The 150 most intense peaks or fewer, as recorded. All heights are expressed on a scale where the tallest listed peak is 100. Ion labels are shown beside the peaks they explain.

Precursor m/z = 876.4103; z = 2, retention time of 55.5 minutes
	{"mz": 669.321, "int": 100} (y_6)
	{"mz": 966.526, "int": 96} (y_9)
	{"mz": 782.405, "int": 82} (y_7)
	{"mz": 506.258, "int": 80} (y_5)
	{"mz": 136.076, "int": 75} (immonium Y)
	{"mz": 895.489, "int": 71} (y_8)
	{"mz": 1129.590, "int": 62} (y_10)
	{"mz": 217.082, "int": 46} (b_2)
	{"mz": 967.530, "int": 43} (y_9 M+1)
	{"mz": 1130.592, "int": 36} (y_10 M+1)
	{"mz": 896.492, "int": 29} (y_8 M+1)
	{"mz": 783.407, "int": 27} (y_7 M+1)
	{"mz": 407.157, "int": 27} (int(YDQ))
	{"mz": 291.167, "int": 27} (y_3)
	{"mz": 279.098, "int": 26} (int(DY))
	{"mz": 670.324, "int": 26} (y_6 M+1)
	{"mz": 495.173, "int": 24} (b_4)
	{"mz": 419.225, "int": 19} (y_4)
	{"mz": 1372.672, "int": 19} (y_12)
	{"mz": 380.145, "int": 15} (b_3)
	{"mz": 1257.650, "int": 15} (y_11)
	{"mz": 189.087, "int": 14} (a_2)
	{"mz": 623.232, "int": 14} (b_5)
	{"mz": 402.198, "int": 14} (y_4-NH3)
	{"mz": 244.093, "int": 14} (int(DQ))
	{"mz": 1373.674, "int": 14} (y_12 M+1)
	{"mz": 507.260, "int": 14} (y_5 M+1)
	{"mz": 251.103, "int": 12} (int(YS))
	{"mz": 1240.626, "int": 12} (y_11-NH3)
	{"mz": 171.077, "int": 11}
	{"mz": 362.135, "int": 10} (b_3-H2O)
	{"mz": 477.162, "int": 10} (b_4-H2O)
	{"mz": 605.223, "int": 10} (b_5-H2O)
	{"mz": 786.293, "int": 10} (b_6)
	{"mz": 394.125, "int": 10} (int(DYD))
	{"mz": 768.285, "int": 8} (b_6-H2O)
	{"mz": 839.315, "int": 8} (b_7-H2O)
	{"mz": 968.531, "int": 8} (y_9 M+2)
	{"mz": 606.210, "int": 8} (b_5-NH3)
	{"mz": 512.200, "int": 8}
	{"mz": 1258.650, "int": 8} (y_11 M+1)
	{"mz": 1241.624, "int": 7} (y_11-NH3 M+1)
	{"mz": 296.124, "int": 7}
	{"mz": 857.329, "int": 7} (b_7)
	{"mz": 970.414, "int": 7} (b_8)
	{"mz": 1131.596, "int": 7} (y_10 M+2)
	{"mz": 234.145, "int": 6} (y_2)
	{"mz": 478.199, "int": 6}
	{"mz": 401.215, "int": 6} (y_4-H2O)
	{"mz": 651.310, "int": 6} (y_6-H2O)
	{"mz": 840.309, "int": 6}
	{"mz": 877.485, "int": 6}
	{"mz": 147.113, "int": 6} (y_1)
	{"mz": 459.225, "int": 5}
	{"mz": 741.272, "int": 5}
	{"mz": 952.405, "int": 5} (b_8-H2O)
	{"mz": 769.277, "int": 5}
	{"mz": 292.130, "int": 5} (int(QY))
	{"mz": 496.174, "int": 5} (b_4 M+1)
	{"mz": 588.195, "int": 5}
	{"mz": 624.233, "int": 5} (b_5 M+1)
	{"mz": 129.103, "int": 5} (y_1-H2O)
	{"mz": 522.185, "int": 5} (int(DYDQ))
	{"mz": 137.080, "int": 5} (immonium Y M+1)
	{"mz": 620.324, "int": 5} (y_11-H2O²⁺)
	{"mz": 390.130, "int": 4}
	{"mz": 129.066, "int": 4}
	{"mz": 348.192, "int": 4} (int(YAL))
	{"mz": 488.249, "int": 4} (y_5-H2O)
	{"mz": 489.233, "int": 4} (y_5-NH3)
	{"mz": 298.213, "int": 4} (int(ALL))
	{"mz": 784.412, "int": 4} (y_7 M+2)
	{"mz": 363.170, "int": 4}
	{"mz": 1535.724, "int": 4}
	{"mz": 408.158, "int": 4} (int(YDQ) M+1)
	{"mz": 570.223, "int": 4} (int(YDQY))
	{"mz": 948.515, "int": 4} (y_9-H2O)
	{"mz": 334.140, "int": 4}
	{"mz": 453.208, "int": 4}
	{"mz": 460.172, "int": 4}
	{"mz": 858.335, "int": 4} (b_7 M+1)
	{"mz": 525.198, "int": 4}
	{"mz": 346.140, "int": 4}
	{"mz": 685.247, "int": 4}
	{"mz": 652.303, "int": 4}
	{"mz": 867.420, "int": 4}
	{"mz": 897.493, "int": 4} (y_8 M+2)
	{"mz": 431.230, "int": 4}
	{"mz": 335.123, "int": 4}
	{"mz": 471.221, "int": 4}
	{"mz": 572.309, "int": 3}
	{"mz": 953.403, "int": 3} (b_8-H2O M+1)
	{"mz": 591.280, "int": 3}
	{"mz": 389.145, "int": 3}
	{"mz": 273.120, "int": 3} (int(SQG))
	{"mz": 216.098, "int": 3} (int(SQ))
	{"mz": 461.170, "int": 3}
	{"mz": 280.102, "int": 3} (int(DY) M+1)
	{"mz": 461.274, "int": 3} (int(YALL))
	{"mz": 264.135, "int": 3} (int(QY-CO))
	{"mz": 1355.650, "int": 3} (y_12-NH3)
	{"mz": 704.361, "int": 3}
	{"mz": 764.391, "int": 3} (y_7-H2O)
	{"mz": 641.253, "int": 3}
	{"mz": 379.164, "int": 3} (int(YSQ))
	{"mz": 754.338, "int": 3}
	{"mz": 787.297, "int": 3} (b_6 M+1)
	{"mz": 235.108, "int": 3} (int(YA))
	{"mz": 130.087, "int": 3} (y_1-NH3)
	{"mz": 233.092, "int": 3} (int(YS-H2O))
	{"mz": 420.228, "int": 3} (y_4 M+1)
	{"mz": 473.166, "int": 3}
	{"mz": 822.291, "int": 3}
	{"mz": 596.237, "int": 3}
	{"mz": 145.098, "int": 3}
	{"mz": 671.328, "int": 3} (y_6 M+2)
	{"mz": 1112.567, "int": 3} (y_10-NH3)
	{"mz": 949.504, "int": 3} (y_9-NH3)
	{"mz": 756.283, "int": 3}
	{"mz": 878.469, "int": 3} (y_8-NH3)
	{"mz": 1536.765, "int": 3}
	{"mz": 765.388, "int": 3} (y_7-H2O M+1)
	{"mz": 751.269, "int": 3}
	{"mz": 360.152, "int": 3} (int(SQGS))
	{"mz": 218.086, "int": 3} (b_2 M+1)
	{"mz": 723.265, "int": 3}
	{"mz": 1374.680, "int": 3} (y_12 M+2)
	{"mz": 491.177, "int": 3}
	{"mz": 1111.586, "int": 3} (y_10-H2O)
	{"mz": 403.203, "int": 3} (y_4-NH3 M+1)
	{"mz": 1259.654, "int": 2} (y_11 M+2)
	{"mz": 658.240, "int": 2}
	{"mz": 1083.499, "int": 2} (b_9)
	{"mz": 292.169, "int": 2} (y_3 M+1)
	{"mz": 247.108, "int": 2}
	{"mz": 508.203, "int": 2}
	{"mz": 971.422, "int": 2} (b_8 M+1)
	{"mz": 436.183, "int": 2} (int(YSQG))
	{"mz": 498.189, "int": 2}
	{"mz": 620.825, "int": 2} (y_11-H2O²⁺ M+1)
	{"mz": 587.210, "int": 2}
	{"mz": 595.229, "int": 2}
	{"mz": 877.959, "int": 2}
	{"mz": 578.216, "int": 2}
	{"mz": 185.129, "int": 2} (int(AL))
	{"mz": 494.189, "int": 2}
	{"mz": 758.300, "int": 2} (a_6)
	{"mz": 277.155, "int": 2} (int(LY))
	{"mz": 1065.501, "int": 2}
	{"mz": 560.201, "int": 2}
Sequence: TDYDQYALLYSQGSK (firm)
Modified residues: none | Monoisotopic mass: 1750.8050 Da | Error: +0.6 ppm | Intensity explained: 87% | Cleavages seen: 13 of 14 | Taxon: Homo sapiens | Measured neutral mass: 1750.806 Da | Stretches of unproven order: T1-D2

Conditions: The sample was taken from Homo sapiens. Frag. method: HCD.